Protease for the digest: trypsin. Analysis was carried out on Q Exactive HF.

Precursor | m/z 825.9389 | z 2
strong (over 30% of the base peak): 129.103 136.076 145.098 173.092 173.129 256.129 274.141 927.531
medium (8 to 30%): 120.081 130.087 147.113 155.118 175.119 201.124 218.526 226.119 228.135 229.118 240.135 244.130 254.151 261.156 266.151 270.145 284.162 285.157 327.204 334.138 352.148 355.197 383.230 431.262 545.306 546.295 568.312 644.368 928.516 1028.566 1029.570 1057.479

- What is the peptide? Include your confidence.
  1) TATVSYTPSVVNAVNK, 99%

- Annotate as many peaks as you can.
  129.103 = y1-H2O; 130.087 = y1-NH3; 136.076 = immonium Y; 145.098 = a2; 147.113 = y1; 173.092 = b2; 173.129 = internal TV-CO; 201.124 = internal TV; 244.130 = y2-NH3; 256.129 = b3-H2O; 261.156 = y2; 266.151 = internal PSV-H2O; 274.141 = b3; 284.162 = internal PSV; 285.157 = internal VNA; 334.138 = internal SYT-H2O; 352.148 = internal SYT; 355.197 = b4-H2O; 383.230 = internal PSVV; 431.262 = y4; 545.306 = y5; 568.312 = internal PSVVNA; 644.368 = y6; 927.531 = y9

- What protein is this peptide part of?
  Major fimbrial subunit (pmfA, Q04681, Proteus mirabilis), residues 95 to 110.

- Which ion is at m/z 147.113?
  Peak m/z 147.113 -> y1: the last residue (K), charge 1+.

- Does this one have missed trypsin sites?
  No missed cleavages.